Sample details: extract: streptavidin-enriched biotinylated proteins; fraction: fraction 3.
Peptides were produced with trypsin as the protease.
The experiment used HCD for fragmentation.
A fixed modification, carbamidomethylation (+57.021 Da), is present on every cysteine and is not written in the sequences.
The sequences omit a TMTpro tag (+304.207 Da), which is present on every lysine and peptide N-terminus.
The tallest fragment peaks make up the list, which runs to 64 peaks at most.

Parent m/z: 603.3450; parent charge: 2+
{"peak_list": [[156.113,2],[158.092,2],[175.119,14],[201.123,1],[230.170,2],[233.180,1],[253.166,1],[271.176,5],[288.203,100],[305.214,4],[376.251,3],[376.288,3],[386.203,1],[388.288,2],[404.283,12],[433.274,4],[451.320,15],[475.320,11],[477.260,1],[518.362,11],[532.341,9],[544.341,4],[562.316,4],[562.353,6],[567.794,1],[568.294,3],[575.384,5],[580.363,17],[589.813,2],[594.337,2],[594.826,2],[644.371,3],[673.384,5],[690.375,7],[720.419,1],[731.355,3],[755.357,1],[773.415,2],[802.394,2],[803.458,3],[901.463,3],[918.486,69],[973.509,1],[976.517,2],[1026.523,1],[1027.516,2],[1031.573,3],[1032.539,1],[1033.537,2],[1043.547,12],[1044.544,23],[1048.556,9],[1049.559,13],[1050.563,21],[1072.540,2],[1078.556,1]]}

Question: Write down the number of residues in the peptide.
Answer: Number of residues: 7.

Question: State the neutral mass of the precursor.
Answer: It is 1204.675 Da, since (m/z − 1.00728) × 2 gives that value.

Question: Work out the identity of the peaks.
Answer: 175.119 [y1], 288.203 [y2], 644.371 [y5], 773.415 [y6], 433.274 [b1], 562.316 [b2], 690.375 [b3], 803.458 [b4], 918.486 [b5], 1031.573 [b6], 158.092 [y1-NH3], 271.176 [y2-NH3], 386.203 [y3-NH3], 901.463 [b5-NH3], 594.337 [prec-H2O++], 594.826 [prec-NH3++], 305.214 [tag ion]

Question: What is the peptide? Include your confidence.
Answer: QEQIDIR (confidence 0.98)

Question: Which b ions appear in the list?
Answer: b1, b2, b3, b4, b5 and b6.

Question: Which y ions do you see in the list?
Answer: y1, y2, y5 and y6.

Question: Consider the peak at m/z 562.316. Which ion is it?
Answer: m/z: 562.316 | Ion: b2 | Description: the first 2 residues (QE), charge 1+

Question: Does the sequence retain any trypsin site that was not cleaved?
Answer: No.